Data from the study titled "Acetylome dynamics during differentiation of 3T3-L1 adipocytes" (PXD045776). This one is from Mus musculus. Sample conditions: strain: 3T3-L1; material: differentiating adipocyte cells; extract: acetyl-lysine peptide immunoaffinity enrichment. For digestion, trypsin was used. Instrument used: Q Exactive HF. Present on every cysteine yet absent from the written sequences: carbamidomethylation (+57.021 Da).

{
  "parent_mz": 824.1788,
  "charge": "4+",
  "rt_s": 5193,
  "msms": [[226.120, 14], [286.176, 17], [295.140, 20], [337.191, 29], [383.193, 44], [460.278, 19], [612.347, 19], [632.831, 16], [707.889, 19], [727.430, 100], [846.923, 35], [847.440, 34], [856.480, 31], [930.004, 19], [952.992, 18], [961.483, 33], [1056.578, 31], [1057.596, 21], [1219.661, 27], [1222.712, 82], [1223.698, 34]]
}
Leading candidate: SVVLMSHLGRPDGVPM[Oxidation]PDK[Acetyl]YSLEPVAAELK
Match confidence: weak, 50%
Next best: SVVLM[Oxidation]SHLGRPDGVPMPDK[Acetyl]YSLEPVAAELK, weak, 40%
Organism: Mus musculus
Neutral mass: 3292.686 Da
Peak identities (best match):
b3+ 286.176
internal-PDK[Acetyl] 383.193
y4+ 460.278
y7+ 727.430
b16++ 846.923
y23+++ 847.440
y8+ 856.480
y10+ 1056.578
y11+ 1219.661